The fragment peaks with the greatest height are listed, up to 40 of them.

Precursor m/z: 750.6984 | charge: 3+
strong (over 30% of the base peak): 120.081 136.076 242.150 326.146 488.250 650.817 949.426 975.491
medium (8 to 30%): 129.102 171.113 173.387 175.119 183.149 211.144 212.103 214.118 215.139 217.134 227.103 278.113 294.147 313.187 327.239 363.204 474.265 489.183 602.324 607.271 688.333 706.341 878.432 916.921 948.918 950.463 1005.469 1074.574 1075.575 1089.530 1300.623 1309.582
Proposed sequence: YGGLTDVPFPNNPEFQDLAR - very strong, 99%
Formula: C102H148N26O32 | Theoretical neutral mass: 2249.0753 Da | Error: -0.9 ppm | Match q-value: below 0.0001 | Observed mass: 2249.073 Da
Explained peaks: 120.081 = imm. F, 136.076 = imm. Y, 171.113 = int(GL), 175.119 = y1, 212.103 = int(PN), 215.139 = int(LT), 227.103 = int(PE), 278.113 = b3, 326.146 = int(PNN), 474.265 = y4, 488.250 = y8^2+, 602.324 = y5, 607.271 = b6, 650.817 = y11^2+, 688.333 = b7-H2O, 706.341 = b7, 878.432 = y7, 950.463 = b9, 975.491 = y8, 1089.530 = y9, 1300.623 = y11

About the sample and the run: Experimental condition: organism: human gut microbiota; material: fecal microbes (stool). Cleavage enzyme: trypsin. Acquisition: HCD on Orbitrap Fusion.